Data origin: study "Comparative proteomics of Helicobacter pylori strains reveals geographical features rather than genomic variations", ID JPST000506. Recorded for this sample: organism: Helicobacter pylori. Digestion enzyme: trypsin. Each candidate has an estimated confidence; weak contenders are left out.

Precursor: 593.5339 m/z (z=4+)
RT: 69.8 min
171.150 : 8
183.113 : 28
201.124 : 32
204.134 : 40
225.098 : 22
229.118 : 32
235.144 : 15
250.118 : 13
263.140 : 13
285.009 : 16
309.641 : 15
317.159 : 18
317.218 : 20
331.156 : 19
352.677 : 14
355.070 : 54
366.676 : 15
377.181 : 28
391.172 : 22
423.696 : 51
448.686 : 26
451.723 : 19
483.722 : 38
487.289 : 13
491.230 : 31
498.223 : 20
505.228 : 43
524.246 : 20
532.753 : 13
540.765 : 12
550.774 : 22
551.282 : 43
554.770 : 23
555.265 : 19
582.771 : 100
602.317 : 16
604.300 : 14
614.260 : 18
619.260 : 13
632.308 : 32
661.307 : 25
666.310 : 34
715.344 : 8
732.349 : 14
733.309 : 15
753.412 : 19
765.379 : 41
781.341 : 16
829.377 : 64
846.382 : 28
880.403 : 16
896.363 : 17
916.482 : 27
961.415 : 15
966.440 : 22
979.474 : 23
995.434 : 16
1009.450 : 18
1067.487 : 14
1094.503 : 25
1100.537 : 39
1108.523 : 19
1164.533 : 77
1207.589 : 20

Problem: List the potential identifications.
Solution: LDSHAHANYVVPTHYDSM[Oxidation]IGK 99%

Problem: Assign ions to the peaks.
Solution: {"204.134": "y2 +GK", "317.218": "y3 +I", "551.282": "y5 +SM[Oxidation]", "666.310": "y6 +D", "829.377": "y7 +Y", "966.440": "y8 +H", "483.722": "y8++", "1067.487": "y9 +T", "1164.533": "y10 +P", "582.771": "y10++", "632.308": "y11++ +V", "229.118": "b2 +LD", "524.246": "b5 +SHA", "661.307": "b6 +H", "331.156": "b6++", "732.349": "b7 +A", "366.676": "b7++", "846.382": "b8 +N", "423.696": "b8++", "1009.450": "b9 +Y", "505.228": "b9++", "1108.523": "b10 +V", "554.770": "b10++", "1207.589": "b11 +V", "604.300": "b11++", "487.289": "y5-CH4SO", "602.317": "y6-CH4SO", "765.379": "y7-CH4SO", "451.723": "y8-CH4SO++", "1100.537": "y10-CH4SO", "550.774": "y10-CH4SO++", "201.124": "a2", "225.098": "internal SH", "235.144": "internal YV-CO", "263.140": "internal YV", "377.181": "internal NYV", "614.260": "internal PTHYD"}

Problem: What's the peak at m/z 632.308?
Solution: The ion y11++ accounts for m/z 632.308: the last 11 residues (VPTHYDSMIGK), charge 2+.

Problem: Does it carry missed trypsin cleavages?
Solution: It has none.

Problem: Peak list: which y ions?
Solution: y2, y3, y5, y6, y7, y8, y9, y10 and y11.

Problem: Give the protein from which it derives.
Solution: Biotin carboxylase (accC, A0AAN1K069, Helicobacter pylori), residues 381 to 401; it is shared, with other genes numbering 17.